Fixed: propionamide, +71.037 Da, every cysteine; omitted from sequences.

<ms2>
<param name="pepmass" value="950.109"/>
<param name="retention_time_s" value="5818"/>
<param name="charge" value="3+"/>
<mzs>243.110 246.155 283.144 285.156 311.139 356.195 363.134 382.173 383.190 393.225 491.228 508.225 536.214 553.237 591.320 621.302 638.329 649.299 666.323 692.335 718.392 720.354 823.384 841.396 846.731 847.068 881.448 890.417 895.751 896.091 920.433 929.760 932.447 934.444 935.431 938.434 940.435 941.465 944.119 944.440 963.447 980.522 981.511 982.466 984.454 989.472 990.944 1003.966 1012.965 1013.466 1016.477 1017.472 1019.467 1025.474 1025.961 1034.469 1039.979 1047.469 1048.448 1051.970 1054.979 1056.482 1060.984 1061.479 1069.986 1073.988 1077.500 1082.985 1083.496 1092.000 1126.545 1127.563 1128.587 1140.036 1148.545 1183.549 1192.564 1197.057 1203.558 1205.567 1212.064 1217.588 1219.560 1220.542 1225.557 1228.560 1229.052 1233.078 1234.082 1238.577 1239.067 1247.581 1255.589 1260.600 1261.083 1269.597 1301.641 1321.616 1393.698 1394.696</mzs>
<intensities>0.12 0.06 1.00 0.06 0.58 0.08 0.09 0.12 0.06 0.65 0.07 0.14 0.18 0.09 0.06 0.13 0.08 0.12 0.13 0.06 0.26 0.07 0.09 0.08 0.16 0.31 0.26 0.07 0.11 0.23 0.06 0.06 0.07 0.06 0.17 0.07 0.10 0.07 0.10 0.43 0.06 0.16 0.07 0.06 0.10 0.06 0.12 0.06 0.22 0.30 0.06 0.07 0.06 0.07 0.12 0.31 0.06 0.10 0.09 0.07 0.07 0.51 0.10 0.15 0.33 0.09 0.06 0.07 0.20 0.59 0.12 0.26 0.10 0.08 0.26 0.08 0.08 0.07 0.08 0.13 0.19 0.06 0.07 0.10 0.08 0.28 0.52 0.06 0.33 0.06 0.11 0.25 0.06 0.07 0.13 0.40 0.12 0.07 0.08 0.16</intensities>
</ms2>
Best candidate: no reliable match
Measured neutral mass: 2847.305 Da

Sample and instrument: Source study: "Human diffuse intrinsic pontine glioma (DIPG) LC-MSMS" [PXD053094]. Origin (species): Homo sapiens. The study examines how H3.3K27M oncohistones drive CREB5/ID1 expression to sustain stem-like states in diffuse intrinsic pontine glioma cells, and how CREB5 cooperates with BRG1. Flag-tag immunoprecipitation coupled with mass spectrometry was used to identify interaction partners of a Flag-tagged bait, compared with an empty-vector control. Sample details: material: anti-Flag immunoprecipitate from whole-cell lysate; extract: Flag affinity pull-down, SDS-PAGE gel bands. Proteins were digested with trypsin. Fragmentation by HCD; spectra measured on Q Exactive HF.